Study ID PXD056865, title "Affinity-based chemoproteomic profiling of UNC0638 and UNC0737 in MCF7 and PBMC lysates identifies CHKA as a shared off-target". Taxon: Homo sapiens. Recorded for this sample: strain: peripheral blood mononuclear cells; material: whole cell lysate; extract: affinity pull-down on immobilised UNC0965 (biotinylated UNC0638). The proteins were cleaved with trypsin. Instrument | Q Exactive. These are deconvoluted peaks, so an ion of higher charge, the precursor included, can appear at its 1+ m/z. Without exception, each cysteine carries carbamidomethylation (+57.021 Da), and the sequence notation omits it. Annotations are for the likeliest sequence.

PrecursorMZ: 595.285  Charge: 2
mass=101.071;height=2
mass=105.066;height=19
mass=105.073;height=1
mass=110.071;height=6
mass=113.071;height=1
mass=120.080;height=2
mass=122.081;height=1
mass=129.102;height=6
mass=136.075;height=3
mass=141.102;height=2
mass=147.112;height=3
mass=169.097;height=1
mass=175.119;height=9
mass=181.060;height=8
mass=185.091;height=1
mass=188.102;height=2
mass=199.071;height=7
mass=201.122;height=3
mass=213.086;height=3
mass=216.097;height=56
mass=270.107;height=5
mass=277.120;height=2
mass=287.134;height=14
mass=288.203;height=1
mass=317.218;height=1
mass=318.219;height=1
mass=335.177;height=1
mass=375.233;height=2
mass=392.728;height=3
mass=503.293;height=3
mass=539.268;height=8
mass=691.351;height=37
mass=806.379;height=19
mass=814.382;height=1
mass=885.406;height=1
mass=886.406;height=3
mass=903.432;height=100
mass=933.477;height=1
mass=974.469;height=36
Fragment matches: imm. Q at 101.071, internal AP-CO at 141.102, internal AP at 169.097, y1 at 175.119, internal PD-CO at 185.091, a2 at 188.102, b2-NH3 at 199.071, internal SL at 201.122, internal PD at 213.086, b2 at 216.097, b3-NH3 at 270.107, b3 at 287.134, y2 at 288.203, y3 at 375.233, y4 at 503.293, y6 at 691.351, y7 at 806.379, y8-NH3 at 886.406, y8 at 903.432, y9 at 974.469
Proposed sequence: SQAPDGMQSLR [high]
Molecular formula: C47H80N16O18S
Calculated mass: 1188.5557 Da
Cleavages seen: 8 of 10
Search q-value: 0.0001
Source protein: Non-receptor tyrosine-protein kinase TYK2 (TYK2, P29597)
Precursor neutral mass: 1188.555 Da